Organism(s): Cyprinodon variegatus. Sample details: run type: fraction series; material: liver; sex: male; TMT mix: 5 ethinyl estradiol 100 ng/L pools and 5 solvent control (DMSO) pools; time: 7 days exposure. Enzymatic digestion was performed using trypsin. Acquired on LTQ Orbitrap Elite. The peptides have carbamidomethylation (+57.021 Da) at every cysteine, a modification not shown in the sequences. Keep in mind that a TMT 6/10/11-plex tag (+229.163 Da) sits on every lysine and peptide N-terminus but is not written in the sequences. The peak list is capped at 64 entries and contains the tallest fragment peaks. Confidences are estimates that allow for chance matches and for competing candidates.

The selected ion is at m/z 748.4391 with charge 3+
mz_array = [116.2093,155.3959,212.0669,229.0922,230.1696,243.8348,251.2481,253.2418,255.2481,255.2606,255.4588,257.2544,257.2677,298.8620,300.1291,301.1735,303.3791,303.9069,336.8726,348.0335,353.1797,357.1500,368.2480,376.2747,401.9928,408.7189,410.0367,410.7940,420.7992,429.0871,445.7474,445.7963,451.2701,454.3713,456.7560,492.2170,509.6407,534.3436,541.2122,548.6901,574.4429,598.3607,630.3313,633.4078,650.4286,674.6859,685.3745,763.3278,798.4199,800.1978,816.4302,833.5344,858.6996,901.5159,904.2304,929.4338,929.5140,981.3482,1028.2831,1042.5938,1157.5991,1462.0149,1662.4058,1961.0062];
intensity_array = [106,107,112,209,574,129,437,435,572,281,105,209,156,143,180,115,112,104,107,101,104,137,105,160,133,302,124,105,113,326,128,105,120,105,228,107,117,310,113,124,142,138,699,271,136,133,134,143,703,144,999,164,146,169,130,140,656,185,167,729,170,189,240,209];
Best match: EVGDVSILVNNAGIVTGK [90%]
Formula: C93[13C]8H173N23[15N]2O31
Theoretical neutral mass: 2242.2938 Da
Mass error: +0.7 ppm
Cleavages seen: 7 of 17
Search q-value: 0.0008
Protein: Short chain dehydrogenase/reductase family 16C, member 5a (A0A3Q2DGL0)
Residues: 111-128
Taxon: Cyprinodon variegatus
Observed mass: 2242.295 Da
Residues whose order the peaks leave open: E1-D4, V5-S6, V9-I14, T16-G17
Labelled peaks:
tag ion 230.1696
NNA internal 300.1291
NNAG internal 357.1500
y1+ 376.2747
y3+ 534.3436
b4+ 630.3313
y4+ 633.4078
b6-H2O+ 798.4199
b6+ 816.4302
a7+ 901.5159
b7+ 929.5140
b8+ 1042.5938